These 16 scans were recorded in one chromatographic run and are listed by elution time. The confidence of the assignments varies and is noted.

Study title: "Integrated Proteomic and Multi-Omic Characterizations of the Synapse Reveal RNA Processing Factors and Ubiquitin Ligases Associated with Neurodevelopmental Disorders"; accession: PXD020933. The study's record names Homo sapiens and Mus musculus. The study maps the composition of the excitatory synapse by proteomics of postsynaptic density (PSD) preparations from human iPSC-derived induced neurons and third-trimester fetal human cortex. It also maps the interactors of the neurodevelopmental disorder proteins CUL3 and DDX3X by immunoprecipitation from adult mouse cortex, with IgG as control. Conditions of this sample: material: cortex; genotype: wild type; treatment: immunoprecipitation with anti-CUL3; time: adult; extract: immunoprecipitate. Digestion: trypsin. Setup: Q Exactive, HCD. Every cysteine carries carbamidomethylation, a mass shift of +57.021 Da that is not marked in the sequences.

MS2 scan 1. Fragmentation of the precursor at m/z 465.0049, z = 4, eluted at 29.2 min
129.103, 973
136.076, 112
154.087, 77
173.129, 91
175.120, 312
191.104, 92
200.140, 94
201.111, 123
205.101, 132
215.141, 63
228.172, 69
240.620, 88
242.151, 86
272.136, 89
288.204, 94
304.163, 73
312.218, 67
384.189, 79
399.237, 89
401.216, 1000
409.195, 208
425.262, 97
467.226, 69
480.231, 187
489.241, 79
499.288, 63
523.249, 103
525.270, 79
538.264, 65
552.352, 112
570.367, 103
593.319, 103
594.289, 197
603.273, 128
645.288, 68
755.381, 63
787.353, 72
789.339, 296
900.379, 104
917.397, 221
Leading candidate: VKIQTVAAKQGESDPER with an M+1 precursor (confident, 99%)
Peak assignments: 175.120 is y1, 304.163 is y2, 401.216 is y3, 201.111 is y3^2, 603.273 is y5, 789.339 is y7, 917.397 is y8, 523.249 is y9^2, 594.289 is y11^2, 228.172 is b2, 570.367 is b5, 384.189 is y3-NH3, 900.379 is y8-NH3, 552.352 is b5-H2O, 200.140 is int AK, 242.151 is int IQ, 399.237 is int AAKQ

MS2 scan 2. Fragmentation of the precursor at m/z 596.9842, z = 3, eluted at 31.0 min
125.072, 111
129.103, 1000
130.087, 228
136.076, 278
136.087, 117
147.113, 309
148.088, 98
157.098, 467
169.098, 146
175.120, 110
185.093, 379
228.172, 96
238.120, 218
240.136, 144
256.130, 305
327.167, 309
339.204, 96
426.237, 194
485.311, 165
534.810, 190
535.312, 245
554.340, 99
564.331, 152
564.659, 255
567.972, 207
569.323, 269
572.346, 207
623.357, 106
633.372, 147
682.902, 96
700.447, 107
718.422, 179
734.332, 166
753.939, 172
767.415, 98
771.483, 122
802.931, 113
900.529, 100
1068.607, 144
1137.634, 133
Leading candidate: SPAAVKS[Phospho]PAEAKSPAAVK (confident, 99%)
Peak assignments: 147.113 is y1, 485.311 is y5, 572.346 is y6, 700.447 is y7, 771.483 is y8, 900.529 is y9, 1068.607 is y11, 534.810 is y11^2, 767.415 is y15^2, 802.931 is y16^2, 567.972 is y17^3, 185.093 is b2, 256.130 is b3, 327.167 is b4, 426.237 is b5, 554.340 is b6, 129.103 is y1-H2O, 130.087 is y1-NH3, 228.172 is y2-H2O, 1137.634 is y12-H3PO4, 569.323 is y12-H3PO4^2, 633.372 is y13-H3PO4^2, 682.902 is y14-H3PO4^2, 718.422 is y15-H3PO4^2, 753.939 is y16-H3PO4^2, 238.120 is b3-H2O, 623.357 is b7-H3PO4, 157.098 is a2, 564.331 is precursor-H3PO4^3, 169.098 is int PA, 240.136 is int PAA, 339.204 is int PAAV, 535.312 is y11^2 isotope

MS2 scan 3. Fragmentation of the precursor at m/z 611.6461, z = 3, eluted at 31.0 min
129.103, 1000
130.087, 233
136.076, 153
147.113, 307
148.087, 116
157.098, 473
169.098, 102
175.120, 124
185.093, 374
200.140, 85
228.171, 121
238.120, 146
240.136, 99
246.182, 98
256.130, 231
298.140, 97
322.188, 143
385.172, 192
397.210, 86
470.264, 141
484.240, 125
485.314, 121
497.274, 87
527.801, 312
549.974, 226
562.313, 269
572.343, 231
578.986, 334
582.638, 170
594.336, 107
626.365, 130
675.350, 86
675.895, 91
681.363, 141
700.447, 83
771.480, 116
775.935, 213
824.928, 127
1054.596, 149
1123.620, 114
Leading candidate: SPAEVKS[Phospho]PGEAKSPAAVK (confident, 99%)
Peak assignments: 147.113 is y1, 246.182 is y2, 485.314 is y5, 572.343 is y6, 700.447 is y7, 771.480 is y8, 1054.596 is y11, 527.801 is y11^2, 675.350 is y13^2, 824.928 is y16^2, 582.638 is y17^3, 185.093 is b2, 256.130 is b3, 385.172 is b4, 484.240 is b5, 129.103 is y1-H2O, 130.087 is y1-NH3, 228.171 is y2-H2O, 470.264 is y10-H2O^2, 1123.620 is y12-H3PO4, 562.313 is y12-H3PO4^2, 626.365 is y13-H3PO4^2, 675.895 is y14-H3PO4^2, 775.935 is y16-H3PO4^2, 238.120 is b3-H2O, 594.336 is b6-H2O, 681.363 is b7-H3PO4, 157.098 is a2, 578.986 is precursor-H3PO4^3, 169.098 is int PA, 200.140 is int AK, 240.136 is int PAA, 298.140 is int PAE, 397.210 is int PAEV

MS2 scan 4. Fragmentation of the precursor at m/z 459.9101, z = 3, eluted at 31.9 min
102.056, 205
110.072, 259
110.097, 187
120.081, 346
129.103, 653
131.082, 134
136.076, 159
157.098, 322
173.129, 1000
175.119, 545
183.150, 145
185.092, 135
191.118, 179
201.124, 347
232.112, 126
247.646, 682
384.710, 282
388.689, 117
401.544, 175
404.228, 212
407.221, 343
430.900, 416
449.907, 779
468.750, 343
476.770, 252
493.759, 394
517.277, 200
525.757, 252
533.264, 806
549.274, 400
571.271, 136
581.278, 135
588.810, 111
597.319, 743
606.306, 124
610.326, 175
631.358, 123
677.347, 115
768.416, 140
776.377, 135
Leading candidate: [Delta:H(2)C(2)]-SAKEEIAEYRR (tentative, 55%); or anything else (tentative, 45%)
Peak assignments: 175.119 is y1, 247.646 is y3^2, 404.228 is y6^2, 468.750 is y7^2, 597.319 is y9^2, 185.092 is b2, 157.098 is b3^2, 571.271 is b5, 606.306 is y4-NH3, 588.810 is y9-NH3^2, 102.056 is E immonium, 136.076 is Y immonium

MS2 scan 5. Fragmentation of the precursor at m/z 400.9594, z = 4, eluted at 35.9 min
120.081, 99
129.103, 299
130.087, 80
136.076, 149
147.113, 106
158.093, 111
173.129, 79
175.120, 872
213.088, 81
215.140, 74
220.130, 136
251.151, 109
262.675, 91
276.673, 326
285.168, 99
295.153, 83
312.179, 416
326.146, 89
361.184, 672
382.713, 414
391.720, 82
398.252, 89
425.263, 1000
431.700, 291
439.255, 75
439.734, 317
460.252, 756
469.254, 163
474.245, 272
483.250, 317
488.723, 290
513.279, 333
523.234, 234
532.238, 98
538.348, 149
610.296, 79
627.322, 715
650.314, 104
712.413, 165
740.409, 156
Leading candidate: RRGS[Phospho]LPDNSILHR (fairly confident, 95%)
Peak assignments: 175.120 is y1, 312.179 is y2, 425.263 is y3, 538.348 is y4, 650.314 is b5, 431.700 is b7^2, 488.723 is b8^2, 532.238 is b9^2, 158.093 is y1-NH3, 295.153 is y2-NH3, 439.255 is b4-H3PO4, 220.130 is b4-H3PO4^2, 276.673 is b5-H3PO4^2, 382.713 is b7-H3PO4^2, 439.734 is b8-H3PO4^2, 483.250 is b9-H3PO4^2, 523.234 is b9-H2O^2, 213.088 is int PD, 251.151 is int LH

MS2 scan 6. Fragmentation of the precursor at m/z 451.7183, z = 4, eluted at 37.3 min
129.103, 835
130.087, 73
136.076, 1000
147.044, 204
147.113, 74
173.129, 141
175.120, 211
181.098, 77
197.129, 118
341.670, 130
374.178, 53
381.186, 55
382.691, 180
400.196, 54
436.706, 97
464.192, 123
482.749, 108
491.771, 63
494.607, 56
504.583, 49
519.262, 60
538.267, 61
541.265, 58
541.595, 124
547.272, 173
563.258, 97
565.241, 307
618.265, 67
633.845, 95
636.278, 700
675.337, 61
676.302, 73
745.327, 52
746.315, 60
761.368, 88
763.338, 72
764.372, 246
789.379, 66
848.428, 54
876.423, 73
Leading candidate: YQRDFESLKATCER with an M+1 precursor (confident, 99%)
Peak assignments: 175.120 is y1, 464.192 is y3, 565.241 is y4, 636.278 is y5, 764.372 is y6, 382.691 is y6^2, 482.749 is y8^2, 547.272 is y9^2, 504.583 is y12^3, 563.258 is b4, 618.265 is y5-H2O, 374.178 is y6-NH3^2, 538.267 is y9-H2O^2, 400.196 is int QRD, 136.076 is Y immonium

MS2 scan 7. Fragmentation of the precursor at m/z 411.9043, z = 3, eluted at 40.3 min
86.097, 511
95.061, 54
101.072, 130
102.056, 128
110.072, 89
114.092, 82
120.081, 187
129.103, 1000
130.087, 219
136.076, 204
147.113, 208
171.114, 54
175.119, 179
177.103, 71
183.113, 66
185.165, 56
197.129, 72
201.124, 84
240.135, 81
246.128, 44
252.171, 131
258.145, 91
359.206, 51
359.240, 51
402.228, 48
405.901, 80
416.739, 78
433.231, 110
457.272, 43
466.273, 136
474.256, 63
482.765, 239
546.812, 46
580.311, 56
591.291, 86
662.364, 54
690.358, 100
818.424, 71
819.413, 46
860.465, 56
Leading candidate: [Formyl]-IKVGRDYVQK (tentative, 40%); or anything else (tentative, 60%)
Peak assignments: 147.113 is y1, 433.231 is y7^2, 482.765 is y8^2, 546.812 is y9^2, 860.465 is b7, 129.103 is y1-H2O, 130.087 is y1-NH3, 258.145 is y2-NH3, 474.256 is y8-NH3^2, 252.171 is b2-H2O, 114.092 is a1, 405.901 is precursor-H2O^3, 86.097 is L/I immonium, 101.072 is Q immonium, 136.076 is Y immonium

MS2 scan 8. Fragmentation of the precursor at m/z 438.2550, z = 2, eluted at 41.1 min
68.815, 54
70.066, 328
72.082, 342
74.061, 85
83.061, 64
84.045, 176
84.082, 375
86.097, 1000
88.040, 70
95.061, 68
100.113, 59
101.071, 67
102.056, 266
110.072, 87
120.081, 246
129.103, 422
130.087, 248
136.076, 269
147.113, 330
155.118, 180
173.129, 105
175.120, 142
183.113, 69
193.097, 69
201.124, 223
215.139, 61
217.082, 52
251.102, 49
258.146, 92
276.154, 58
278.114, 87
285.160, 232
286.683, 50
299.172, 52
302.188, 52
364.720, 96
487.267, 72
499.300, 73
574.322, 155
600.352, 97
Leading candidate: [Delta:H(2)C(2)]-FKANLEK (leaning, 80%); or anything else (doubtful, 20%)
Peak assignments: 147.113 is y1, 276.154 is y2, 574.322 is y5, 302.188 is b2, 487.267 is b4, 600.352 is b5, 129.103 is y1-H2O, 130.087 is y1-NH3, 258.146 is y2-H2O, 285.160 is b2-NH3, 299.172 is int ANL, 84.045 is E-H2O immonium, 84.082 is K-NH3 immonium, 86.097 is L/I immonium, 102.056 is E immonium, 120.081 is F immonium

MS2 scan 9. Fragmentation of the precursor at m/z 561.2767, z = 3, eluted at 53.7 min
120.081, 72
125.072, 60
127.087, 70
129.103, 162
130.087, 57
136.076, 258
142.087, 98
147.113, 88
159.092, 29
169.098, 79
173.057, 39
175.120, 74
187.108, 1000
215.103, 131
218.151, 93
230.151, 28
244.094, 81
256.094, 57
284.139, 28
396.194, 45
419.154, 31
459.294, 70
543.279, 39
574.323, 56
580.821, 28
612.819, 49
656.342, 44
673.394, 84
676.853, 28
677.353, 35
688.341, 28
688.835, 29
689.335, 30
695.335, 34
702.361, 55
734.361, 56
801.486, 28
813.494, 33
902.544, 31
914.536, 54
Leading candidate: DVDGAYMT[Formyl]KVDLQAK (leaning, 65%); or anything else (doubtful, 35%)
Peak assignments: 147.113 is y1, 218.151 is y2, 459.294 is y4, 230.151 is y4^2, 574.323 is y5, 673.394 is y6, 801.486 is y7, 612.819 is y10^2, 676.853 is y12^2, 734.361 is y13^2, 215.103 is b2, 129.103 is y1-H2O, 130.087 is y1-NH3, 187.108 is a2, 173.057 is int DG, 244.094 is int DGA, 136.076 is Y immonium, 677.353 is y12^2 isotope

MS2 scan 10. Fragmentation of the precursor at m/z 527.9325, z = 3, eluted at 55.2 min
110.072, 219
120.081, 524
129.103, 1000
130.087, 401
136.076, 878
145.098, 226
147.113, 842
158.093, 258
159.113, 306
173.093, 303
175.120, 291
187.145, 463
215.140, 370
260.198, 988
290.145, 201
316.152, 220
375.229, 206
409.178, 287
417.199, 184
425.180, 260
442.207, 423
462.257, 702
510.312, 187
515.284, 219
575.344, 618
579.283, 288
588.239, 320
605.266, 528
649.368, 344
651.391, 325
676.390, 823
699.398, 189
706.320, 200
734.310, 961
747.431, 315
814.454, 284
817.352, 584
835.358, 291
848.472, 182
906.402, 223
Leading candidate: [Acetyl]-QRDYETATLSDIK (fairly confident, 90%)
Peak assignments: 147.113 is y1, 260.198 is y2, 375.229 is y3, 462.257 is y4, 575.344 is y5, 676.390 is y6, 747.431 is y7, 848.472 is y8, 442.207 is b3, 605.266 is b4, 734.310 is b5, 835.358 is b6, 906.402 is b7, 129.103 is y1-H2O, 130.087 is y1-NH3, 425.180 is b3-NH3, 588.239 is b4-NH3, 817.352 is b6-H2O, 409.178 is b6-H2O^2, 706.320 is a5, 145.098 is int TA-CO, 173.093 is int TA, 187.145 is int TL-CO, 215.140 is int TL, 316.152 is int LSD, 417.199 is int TLSD, 136.076 is Y immonium

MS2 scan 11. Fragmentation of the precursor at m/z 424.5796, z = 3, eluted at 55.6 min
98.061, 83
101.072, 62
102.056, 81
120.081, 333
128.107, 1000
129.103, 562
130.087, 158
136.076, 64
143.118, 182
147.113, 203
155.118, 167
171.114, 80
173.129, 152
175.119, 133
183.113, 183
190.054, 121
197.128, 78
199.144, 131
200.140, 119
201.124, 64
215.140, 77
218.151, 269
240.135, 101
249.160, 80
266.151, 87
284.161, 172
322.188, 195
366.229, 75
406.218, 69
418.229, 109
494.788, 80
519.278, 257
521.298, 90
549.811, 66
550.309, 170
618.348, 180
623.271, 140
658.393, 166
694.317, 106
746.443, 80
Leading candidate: [Acetyl]-LQLEKVTAEAK (fairly confident, 85%); or anything else (doubtful, 15%)
Peak assignments: 147.113 is y1, 218.151 is y2, 418.229 is y4, 519.278 is y5, 618.348 is y6, 746.443 is y7, 494.788 is y9^2, 284.161 is b2, 129.103 is y1-H2O, 130.087 is y1-NH3, 200.140 is y2-H2O, 201.124 is y2-NH3, 549.811 is y10-H2O^2, 550.309 is y10-NH3^2, 266.151 is b2-H2O, 128.107 is a1, 101.072 is Q immonium, 102.056 is E immonium

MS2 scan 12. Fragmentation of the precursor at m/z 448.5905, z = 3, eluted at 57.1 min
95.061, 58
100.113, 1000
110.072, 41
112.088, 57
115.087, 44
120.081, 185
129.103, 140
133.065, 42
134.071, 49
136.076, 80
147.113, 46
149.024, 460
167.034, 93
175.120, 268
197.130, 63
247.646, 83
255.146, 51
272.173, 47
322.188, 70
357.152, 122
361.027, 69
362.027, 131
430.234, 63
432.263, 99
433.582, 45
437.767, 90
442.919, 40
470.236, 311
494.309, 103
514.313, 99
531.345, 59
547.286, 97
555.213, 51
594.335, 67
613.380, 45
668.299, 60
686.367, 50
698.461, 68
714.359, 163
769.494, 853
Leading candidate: [Formyl]-RGDLPFVVTRR (tentative, 50%); or anything else (tentative, 50%)
Peak assignments: 175.120 is y1, 437.767 is y7^2, 494.309 is y8^2, 357.152 is b3, 470.236 is b4, 714.359 is b6, 514.313 is y4-NH3, 613.380 is y5-NH3, 686.367 is a6, 442.919 is precursor-NH3^3, 112.088 is R-NH3 immonium, 120.081 is F immonium

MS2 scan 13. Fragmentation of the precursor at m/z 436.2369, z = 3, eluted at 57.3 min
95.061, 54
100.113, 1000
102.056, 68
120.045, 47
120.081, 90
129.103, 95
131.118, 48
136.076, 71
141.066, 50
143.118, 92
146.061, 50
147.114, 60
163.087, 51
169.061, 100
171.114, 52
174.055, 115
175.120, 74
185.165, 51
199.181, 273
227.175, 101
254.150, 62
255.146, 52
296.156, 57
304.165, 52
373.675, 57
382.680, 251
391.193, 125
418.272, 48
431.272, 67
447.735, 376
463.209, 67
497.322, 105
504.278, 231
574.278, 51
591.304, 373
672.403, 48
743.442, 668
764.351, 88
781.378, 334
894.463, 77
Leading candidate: EGLLLW[Trp->Kynurenin]CQRK (fairly confident, 90%)
Peak assignments: 147.114 is y1, 431.272 is y3, 591.304 is y4, 296.156 is y4^2, 781.378 is y5, 391.193 is y5^2, 894.463 is y6, 447.735 is y6^2, 504.278 is y7^2, 129.103 is y1-H2O, 574.278 is y4-NH3, 764.351 is y5-NH3, 382.680 is y5-NH3^2, 169.061 is b2-H2O, 102.056 is a1

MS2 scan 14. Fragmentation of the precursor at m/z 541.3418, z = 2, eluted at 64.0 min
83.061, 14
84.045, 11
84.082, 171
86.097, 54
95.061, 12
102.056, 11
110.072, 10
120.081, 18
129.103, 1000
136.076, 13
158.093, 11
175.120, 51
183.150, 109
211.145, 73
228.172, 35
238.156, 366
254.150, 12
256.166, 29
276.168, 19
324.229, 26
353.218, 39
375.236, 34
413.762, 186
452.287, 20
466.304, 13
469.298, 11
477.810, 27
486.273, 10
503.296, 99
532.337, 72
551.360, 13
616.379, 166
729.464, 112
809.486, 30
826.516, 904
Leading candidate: [Formyl]-VKPLLQVTR (fairly confident, 90%)
Peak assignments: 175.120 is y1, 276.168 is y2, 375.236 is y3, 503.296 is y4, 616.379 is y5, 729.464 is y6, 826.516 is y7, 413.762 is y7^2, 477.810 is y8^2, 256.166 is b2, 353.218 is b3, 466.304 is b4, 158.093 is y1-NH3, 486.273 is y4-NH3, 809.486 is y7-NH3, 469.298 is y8-NH3^2, 238.156 is b2-H2O, 228.172 is a2, 532.337 is precursor-H2O^2, 183.150 is int PL-CO, 211.145 is int PL, 324.229 is int PLL, 452.287 is int PLLQ, 551.360 is int PLLQV, 84.045 is Q-NH3 immonium, 84.082 is K-NH3 immonium, 86.097 is L/I immonium

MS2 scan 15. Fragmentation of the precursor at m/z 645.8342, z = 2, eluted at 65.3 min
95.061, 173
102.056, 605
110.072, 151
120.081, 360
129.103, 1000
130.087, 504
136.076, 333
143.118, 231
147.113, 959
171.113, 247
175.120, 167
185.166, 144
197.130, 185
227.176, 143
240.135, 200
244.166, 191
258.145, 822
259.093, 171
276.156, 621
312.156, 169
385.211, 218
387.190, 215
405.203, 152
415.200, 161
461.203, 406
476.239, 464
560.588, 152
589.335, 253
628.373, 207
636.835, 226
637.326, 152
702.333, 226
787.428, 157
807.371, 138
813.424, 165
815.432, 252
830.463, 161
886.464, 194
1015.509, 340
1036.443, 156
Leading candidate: [Formyl]-STRESLIAEEK (doubtful, 35%); or S[Formyl]TRESLIAEEK (doubtful, 20%); or STRES[Formyl]LIAEEK (doubtful, 20%); or ST[Formyl]RESLIAEEK (doubtful, 10%); or anything else (doubtful, 15%)
The site of the modification is ambiguous.
Peak assignments (first sequence): 147.113 is y1, 276.156 is y2, 405.203 is y3, 476.239 is y4, 702.333 is b6, 815.432 is b7, 886.464 is b8, 1015.509 is b9, 129.103 is y1-H2O, 130.087 is y1-NH3, 258.145 is y2-H2O, 387.190 is y3-H2O, 636.835 is precursor-H2O^2, 637.326 is precursor-NH3^2, 227.176 is int LI, 259.093 is int EE, 102.056 is E immonium

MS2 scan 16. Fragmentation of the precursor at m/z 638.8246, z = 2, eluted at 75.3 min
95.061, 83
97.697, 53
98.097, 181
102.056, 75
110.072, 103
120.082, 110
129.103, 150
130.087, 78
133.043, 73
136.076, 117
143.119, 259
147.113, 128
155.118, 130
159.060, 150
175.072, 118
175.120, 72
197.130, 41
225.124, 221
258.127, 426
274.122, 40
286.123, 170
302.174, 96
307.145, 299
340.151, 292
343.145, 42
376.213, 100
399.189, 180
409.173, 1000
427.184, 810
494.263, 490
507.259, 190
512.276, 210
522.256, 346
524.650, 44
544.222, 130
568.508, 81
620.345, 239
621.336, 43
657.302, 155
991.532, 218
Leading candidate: [Delta:H(2)C(2)]-VCGSNLLSICK (fairly confident, 90%)
Peak assignments: 147.113 is y1, 307.145 is y2, 507.259 is y4, 620.345 is y5, 991.532 is y9, 286.123 is b2, 343.145 is b3, 544.222 is b5, 657.302 is b6, 129.103 is y1-H2O, 130.087 is y1-NH3, 98.097 is a1, 258.127 is a2, 133.043 is C(cam) immonium